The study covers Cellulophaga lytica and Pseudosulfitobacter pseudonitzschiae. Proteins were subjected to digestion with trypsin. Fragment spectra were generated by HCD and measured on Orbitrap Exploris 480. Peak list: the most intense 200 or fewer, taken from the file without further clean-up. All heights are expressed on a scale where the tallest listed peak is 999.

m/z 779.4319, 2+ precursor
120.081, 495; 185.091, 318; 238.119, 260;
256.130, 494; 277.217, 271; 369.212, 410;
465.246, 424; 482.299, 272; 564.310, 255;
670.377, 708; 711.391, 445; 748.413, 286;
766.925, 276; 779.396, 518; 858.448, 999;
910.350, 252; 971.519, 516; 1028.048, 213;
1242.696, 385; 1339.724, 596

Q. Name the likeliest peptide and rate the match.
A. FAPSALLFFVGFNK
Estimated probability: 0.99
Other candidates: -

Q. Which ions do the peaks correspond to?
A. y7 (858.45) | y12²⁺ (670.38) | y12 (1339.72) | y8 (971.52) | imm. F (120.08) | internal-APS (256.13) | y6 (711.39) | y4 (465.25) | internal-PSAL (369.21) | y11 (1242.70) | internal-PS (185.09) | internal-PSALL (482.30) | internal-APS-H2O (238.12) | y5 (564.31)